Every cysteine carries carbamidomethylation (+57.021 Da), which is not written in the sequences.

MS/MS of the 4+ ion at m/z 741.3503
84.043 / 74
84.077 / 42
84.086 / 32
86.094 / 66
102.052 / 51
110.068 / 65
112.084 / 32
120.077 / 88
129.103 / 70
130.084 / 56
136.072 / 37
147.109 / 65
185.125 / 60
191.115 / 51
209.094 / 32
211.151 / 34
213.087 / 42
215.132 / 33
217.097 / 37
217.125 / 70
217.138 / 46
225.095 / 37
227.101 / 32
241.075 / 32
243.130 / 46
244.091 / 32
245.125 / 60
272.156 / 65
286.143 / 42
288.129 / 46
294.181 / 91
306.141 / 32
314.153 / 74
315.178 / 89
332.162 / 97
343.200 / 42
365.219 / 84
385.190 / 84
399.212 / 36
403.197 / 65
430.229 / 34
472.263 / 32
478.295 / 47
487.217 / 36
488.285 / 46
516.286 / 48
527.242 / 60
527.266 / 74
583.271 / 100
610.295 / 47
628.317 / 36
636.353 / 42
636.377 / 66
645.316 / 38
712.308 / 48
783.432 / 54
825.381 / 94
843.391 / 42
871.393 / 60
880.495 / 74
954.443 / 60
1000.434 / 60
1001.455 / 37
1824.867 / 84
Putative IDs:
1) GTRPDTNEEIERHSSDEEPFSALAFK, 90%
Modifications: none
Theoretical neutral mass: 2961.3741 Da
Error: -0.7 ppm
Share of listed intensity explained: 38%
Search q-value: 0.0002
Taxon: Bacillus subtilis
Observed mass: 2961.372 Da
Order not shown by the fragments: G1-R3, P4-D5, N7-E8, I10-E18, S21-A22, F25-K26
Peak labels:
int PFS	332.162
y2	294.181
b3	315.178
y3	365.219
int PFS-H2O	314.153
b5	527.266
y8	880.495
y1-H2O	129.103
imm L/I	86.094
y6	636.377
int PFSA	403.197
b8	871.393
b9	1000.434
y1-NH3	130.084
y7	783.432
int PFSAL	516.286
y4	478.295
b6-H2O	610.295
int SALA	343.200
b6	628.317
b6-NH3 2+	306.141

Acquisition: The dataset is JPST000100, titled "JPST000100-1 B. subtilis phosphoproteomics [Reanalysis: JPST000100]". In terms of species, the sample is from Bacillus subtilis. Experimental condition: extract: phosphopeptide enrichment. The protein sample was treated with trypsin for digestion. For these measurements the instrument was TripleTOF 5600.